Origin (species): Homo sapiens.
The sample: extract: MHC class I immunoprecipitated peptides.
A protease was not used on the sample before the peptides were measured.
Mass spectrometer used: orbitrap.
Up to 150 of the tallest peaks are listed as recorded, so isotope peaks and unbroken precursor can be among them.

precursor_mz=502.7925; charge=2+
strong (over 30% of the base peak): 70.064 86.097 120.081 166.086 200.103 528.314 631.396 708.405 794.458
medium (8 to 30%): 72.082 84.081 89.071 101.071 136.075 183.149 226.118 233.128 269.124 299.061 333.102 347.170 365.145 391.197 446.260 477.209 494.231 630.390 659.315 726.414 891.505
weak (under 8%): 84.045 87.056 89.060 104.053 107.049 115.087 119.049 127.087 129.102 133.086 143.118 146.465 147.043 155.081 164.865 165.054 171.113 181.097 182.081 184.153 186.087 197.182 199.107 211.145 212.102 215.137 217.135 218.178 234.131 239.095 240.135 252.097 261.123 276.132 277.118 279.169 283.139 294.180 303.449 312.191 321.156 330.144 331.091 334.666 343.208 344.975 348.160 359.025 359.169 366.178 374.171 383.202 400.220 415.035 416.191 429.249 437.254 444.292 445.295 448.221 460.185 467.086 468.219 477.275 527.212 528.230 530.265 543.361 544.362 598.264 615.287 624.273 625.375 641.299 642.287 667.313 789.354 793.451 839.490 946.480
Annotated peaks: 70.064 -> imm P, 72.082 -> imm V, 84.045 -> imm Q-NH3, 84.081 -> imm K-NH3, 86.097 -> imm L/I, 101.071 -> imm Q, 120.081 -> imm F, 143.118 -> int AV-CO, 166.086 -> y1, 171.113 -> int AV, 181.097 -> int PT-H2O, 199.107 -> int PT, 215.137 -> int TI, 240.135 -> b2-NH3, 279.169 -> y2, 294.180 -> int PTI-H2O, 312.191 -> int PTI, 400.220 -> int QTAV, 429.249 -> b4, 477.275 -> y4, 528.314 -> b5, 625.375 -> b6, 708.405 -> b7-H2O, 726.414 -> b7, 839.490 -> b8
Peptide: KQTAVPTIF
ID confidence: firm, 99%
Formula: C47H77N11O13 | Theoretical neutral mass: 1003.5702 Da | Error: +0.2 ppm | Explained intensity: 45% | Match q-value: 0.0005 | Source protein: THAP domain-containing protein 5 (THAP5, Q7Z6K1) | Protein's organism: Homo sapiens | Precursor neutral mass: 1003.570 Da
Another precursor seems to contribute: LPYSVGRVL [z=2] - 211.145 -> b2, 444.292 -> y4, 543.361 -> y5, 630.390 -> y6, 793.451 -> y7